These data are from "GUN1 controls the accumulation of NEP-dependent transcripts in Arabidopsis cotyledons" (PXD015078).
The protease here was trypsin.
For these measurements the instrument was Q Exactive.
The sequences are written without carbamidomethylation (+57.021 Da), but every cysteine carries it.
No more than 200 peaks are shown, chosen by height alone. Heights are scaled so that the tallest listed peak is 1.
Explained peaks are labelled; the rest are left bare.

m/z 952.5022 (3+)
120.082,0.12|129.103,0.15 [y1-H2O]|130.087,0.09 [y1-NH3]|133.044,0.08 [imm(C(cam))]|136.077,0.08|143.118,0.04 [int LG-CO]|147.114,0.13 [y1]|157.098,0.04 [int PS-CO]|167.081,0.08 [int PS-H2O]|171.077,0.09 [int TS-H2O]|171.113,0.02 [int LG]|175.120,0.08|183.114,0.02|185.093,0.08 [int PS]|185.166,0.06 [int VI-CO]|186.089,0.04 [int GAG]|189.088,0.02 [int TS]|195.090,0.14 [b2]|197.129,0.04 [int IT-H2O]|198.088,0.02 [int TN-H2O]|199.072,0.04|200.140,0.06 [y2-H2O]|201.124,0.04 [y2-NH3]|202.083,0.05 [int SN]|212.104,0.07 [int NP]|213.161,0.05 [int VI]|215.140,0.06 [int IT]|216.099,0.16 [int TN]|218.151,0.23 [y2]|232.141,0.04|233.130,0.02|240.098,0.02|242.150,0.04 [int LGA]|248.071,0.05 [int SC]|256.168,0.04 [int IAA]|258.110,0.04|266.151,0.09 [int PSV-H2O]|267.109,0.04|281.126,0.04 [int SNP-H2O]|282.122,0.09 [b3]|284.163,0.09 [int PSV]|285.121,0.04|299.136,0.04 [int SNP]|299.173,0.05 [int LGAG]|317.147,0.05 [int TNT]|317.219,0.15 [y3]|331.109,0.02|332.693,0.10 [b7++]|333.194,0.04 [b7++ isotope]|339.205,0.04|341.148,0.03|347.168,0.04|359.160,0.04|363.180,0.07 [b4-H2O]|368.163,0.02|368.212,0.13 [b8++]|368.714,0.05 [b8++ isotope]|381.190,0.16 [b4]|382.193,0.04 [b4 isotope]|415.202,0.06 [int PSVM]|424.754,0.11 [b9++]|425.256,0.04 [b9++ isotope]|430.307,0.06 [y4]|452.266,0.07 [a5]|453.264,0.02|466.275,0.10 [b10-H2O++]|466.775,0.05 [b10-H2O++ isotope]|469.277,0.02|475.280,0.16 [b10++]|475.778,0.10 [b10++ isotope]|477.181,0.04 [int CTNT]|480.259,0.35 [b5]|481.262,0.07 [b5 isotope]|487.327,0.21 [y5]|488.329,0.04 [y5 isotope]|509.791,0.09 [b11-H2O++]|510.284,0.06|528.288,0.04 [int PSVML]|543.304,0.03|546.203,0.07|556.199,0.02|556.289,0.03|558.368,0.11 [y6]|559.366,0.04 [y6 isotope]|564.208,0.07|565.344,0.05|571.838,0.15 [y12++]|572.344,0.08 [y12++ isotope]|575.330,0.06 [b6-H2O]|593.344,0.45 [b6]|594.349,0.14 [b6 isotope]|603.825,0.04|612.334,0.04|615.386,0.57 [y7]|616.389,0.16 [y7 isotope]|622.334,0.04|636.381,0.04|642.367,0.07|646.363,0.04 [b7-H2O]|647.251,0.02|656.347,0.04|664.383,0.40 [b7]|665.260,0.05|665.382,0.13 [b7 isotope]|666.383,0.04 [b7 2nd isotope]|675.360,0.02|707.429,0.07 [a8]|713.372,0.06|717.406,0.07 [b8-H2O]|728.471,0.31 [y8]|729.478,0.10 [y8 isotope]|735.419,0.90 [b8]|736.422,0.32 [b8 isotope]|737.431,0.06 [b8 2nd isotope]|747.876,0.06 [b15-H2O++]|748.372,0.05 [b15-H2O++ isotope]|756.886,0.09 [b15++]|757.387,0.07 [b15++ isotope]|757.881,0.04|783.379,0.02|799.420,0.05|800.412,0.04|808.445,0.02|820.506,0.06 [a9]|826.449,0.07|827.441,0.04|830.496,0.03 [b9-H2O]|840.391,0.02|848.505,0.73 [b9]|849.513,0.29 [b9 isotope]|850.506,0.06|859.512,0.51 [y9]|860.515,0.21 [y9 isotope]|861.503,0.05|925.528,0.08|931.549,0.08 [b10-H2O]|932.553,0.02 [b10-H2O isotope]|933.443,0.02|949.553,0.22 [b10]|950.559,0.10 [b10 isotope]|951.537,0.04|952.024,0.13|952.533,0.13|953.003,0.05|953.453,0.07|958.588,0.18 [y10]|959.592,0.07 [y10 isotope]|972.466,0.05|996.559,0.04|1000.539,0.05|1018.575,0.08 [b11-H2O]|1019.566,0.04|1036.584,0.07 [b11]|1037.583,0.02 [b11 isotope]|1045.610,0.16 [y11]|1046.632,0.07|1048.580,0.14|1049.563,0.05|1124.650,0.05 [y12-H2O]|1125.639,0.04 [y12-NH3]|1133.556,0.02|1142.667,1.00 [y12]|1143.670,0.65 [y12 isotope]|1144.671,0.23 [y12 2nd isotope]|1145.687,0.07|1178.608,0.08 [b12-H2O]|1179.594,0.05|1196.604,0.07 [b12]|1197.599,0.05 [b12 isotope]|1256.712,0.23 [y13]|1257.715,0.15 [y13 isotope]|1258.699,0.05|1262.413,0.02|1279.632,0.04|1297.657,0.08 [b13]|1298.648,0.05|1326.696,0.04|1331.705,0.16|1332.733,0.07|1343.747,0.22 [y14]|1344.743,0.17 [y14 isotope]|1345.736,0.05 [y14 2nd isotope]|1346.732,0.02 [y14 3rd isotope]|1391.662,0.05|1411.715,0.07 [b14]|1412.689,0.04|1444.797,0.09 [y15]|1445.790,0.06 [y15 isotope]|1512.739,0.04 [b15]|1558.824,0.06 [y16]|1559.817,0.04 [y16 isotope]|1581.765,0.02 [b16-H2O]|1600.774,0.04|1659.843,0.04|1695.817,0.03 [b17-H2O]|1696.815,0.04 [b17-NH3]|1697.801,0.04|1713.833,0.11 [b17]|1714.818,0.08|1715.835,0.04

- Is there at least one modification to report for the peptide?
  Nope.

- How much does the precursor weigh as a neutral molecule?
  Evaluating 3 × (m/z − 1.00728) gives 2854.485 Da.

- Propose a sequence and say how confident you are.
  HGSVVIAAITSCTNTSNPSVMLGAGLVAK 0.99

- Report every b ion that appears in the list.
  b2, b3, b4, b5, b6, b7, b8, b9, b10, b11, b12, b13, b14, b15 and b17.

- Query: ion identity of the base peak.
  You are looking at y12 at m/z 1142.667, which corresponds to the last 12 residues (PSVMLGAGLVAK), charge 1+.